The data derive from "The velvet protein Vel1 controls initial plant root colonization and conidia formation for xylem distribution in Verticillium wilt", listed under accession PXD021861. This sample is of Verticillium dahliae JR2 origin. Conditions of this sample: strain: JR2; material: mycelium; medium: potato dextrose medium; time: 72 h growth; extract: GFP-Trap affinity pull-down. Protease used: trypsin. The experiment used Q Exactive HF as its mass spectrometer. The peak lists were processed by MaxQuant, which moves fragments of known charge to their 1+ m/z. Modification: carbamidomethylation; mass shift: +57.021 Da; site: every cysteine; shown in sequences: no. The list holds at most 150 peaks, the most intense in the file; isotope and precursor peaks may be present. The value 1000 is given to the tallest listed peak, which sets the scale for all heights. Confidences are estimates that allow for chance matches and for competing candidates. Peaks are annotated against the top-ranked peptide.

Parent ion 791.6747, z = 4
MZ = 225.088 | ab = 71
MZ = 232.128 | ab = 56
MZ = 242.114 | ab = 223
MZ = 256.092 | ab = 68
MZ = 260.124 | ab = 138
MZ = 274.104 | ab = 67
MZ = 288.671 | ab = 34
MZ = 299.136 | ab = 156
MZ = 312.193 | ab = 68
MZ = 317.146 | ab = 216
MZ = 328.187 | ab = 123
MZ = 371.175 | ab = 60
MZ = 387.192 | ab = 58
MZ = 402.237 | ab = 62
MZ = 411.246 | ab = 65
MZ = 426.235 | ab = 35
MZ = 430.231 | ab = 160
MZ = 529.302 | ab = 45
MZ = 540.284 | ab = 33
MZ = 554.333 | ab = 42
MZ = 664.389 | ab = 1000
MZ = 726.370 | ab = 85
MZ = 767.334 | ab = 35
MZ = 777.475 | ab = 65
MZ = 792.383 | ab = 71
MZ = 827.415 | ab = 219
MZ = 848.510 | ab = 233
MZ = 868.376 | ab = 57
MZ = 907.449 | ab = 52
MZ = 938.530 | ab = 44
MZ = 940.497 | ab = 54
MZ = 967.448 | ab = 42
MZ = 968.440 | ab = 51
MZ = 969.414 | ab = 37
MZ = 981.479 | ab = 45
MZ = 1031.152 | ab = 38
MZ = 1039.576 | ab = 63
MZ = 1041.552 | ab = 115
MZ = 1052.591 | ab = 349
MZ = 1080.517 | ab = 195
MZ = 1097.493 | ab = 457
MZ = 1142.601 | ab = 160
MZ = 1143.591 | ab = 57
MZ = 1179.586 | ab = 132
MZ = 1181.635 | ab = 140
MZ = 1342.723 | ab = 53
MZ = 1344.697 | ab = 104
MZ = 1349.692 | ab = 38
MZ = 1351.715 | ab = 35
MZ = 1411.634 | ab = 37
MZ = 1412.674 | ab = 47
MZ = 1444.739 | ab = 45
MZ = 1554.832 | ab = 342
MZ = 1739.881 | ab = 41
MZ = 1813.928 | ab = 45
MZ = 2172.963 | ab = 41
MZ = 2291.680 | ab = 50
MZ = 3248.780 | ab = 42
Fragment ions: y3 +HVR 411.246; y4 +E 540.284; y5 +W 726.370; y6 +T 827.415; y7 +L 940.497; y8 +T 1041.552; y9 +T 1142.601; y11 +SL 1342.723; y15 1813.928; b3 +DSA 274.104; b4 +L 387.192; b9 938.530; b10 +T 1039.576; b3-H2O 256.092
Ranking: {"DSALVKPINTPITPLCTSLTTLTWEHVR": "90%"}
Mods: only the fixed ones
Elemental formula: C141H231N37O43S
Theoretical neutral mass: 3162.6747 Da
Mass error: -1.6 ppm
Neutral mass: 3162.670 Da